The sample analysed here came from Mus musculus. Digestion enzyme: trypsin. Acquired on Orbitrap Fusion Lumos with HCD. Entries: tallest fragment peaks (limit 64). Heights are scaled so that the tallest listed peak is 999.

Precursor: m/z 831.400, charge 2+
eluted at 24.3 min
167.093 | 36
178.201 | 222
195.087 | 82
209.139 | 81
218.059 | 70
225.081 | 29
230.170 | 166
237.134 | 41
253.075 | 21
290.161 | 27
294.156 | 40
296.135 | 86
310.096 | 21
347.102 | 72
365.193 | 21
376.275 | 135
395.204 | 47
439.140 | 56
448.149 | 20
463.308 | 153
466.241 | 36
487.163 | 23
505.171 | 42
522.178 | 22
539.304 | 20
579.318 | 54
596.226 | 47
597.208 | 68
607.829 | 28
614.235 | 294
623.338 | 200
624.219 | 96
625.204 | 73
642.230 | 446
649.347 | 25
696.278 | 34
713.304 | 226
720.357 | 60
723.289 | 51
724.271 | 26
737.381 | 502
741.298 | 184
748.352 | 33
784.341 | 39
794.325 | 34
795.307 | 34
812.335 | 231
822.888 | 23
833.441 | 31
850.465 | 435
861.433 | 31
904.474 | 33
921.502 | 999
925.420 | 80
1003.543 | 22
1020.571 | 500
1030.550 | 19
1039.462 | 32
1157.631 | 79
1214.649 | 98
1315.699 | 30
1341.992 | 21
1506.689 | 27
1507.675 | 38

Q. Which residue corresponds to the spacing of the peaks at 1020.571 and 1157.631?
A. The residue matching the gap of 137.060 is histidine (H), residue mass 137.059.

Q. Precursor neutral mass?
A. Take the m/z, subtract 1.00728, multiply what remains by 2, and you get 1660.785 Da.

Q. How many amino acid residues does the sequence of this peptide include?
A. It has 13 residues.

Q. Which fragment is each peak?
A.
921.502  y(6)
737.381  y(4)
1020.571  y(7)
642.230  b(6)
850.465  y(5)
614.235  a(6)
812.335  b(8)
713.304  a(7)
623.338  y(3)
741.298  b(7)
230.170  cleaved tag
463.308  y(2)
376.275  y(1)
1214.649  y(9)
624.219  b(6)-H2O
296.135  TGH internal
195.087  GH internal
209.139  HV-CO internal
925.420  b(9)
1157.631  y(8)
347.102  b(3)
218.059  b(2)
720.357  y(4)-NH3
579.318  y(8)²⁺
723.289  b(7)-H2O
395.204  TGHV internal
505.171  b(5)
237.134  HV internal
294.156  GHV internal
784.341  a(8)
167.093  GH-CO internal
794.325  b(8)-H2O
904.474  y(6)-NH3
1039.462  b(10)
833.441  y(5)-NH3
1315.699  y(10)
607.829  y(9)²⁺
649.347  y(10)-H2O²⁺
822.888  parent-NH3²⁺
487.163  b(5)-H2O
1003.543  y(7)-NH3
365.193  GHVA internal
448.149  b(4)

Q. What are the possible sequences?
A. C[+57.0215]GETGHVAINC[+57.0215]SK[+229.1629], very strong